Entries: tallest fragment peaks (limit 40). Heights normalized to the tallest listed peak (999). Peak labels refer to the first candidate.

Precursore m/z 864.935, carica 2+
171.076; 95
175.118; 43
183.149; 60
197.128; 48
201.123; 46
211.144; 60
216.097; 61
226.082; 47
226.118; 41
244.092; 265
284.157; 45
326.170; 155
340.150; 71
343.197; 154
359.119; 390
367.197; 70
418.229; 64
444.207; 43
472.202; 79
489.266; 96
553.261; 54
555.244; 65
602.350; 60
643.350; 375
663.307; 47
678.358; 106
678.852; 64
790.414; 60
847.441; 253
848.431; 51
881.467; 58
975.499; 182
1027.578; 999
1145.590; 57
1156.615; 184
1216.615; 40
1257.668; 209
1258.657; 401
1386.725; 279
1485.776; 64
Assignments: int SI (201.123), a2 (216.097), b2-H2O (226.082), int PQ (226.118), b2 (244.092), b3 (359.119), y4 (418.229), a4 (444.207), b4 (472.202), y5 (489.266), b5-H2O (555.244), y6 (602.350), y10 (1027.578), y11 (1156.615), y12 (1257.668), y14 (1485.776)
Assignment: NEDITEPQSILAAAEK - 99%
PTMs: none
Elemental formula: C73H121N19O29
Calculated monoisotopic mass: 1727.8578 Da
Intensity explained: 49%
Bonds covered: 8 of 15
Protein match: Glutathione S-transferase kappa 1 (GSTK1, Q9Y2Q3)
Location: 129-144
Organism: Homo sapiens
Order not fixed by the main ion series: N1-E2, P7-I10, A13-K16

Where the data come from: The sample was prepared from Homo sapiens. Sample conditions: material: kidney glomeruli (laser-microdissected, FFPE biopsy); clinical group: membranous nephropathy. The digest was prepared with trypsin. Data were collected on Q Exactive.